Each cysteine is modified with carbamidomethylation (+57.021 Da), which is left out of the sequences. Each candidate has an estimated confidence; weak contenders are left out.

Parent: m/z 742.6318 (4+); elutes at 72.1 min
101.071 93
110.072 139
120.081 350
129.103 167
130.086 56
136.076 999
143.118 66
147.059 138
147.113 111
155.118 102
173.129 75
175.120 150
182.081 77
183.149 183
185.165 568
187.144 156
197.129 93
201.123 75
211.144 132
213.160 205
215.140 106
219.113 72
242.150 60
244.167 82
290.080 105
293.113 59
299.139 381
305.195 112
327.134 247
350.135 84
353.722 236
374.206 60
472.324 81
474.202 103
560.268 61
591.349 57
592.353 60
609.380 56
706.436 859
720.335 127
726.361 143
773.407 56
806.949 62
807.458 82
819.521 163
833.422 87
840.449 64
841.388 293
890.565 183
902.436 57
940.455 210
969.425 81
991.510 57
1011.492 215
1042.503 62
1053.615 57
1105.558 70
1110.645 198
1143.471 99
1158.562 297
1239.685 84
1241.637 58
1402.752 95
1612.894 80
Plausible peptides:
1) (carb)-IVMDSGDGVTHTVPIYEGYALPHAILR: 0.90
Modified residues: carbamylation on the N-terminus
Molecular formula: C133H207N35O40S
Error: +0.7 ppm
Explained intensity: 42%
Cleavages seen: 11 of 26
Peak annotations: H immonium 110.072, a1 129.103, Y immonium 136.076, y1 175.120, y5^2 305.195, int YEG 350.135, y6^2 353.722, int PIY 374.206, y4 472.324, int PIYEG 560.268, y5-17 592.353, y5 609.380, y6 706.436, y14^2 806.949, y14^2 M+1 807.458, y7 819.521, y8 890.565, y9 1053.615, y10 1110.645, y11 1239.685, y12 1402.752, y14 1612.894

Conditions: Sample: Homo sapiens. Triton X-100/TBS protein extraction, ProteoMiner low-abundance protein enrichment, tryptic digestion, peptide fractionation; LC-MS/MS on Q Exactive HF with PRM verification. The sample: material: liver tissue; method: LC-MS/MS, Q Exactive HF. Fragmented using HCD.